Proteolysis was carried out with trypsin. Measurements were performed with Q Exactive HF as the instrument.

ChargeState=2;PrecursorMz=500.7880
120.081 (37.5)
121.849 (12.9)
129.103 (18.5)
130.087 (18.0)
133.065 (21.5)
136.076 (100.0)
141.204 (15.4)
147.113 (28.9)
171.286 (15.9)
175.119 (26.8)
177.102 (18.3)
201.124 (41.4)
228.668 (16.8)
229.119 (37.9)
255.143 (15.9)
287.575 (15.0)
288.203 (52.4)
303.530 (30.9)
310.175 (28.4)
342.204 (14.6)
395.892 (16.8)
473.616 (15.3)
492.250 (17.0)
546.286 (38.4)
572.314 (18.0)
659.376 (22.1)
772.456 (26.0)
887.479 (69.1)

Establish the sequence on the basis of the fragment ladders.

The precursor sits at m/z 500.7880 with charge 2+, so the neutral mass is 999.561 Da.

y series (read from the C-terminus; start 19.018, water plus a proton):
y1 175.119: +156.101 = R
y2 288.203: +113.084 = L/I
y4 546.286: +258.083 = possibly E + E
y5 659.376: +113.090 = L/I
y6 772.456: +113.080 = L/I
y7 887.479: +115.023 = D
Last y -> MH+ (whole peptide): 113.09 = L/I

Stepping through the b ions from the N-terminus, beginning from a proton (1.007):
b2 229.119: +228.112 = possibly D + L/I, or E + V, or M + P
b3 342.204: +113.085 = L/I

These singly charged ions give only part of the sequence: LDLL{258.083}LR. I and L are not distinguished.

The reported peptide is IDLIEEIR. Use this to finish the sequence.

258.083: EE, 258.085 by calculation
Total: 999.560 Da calculated, 999.561 Da from the precursor.

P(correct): 99%
Identified fragments: 175.119 y1; 201.124 a2; 229.119 b2; 288.203 y2; 342.204 b3; 546.286 y4; 659.376 y5; 772.456 y6; 887.479 y7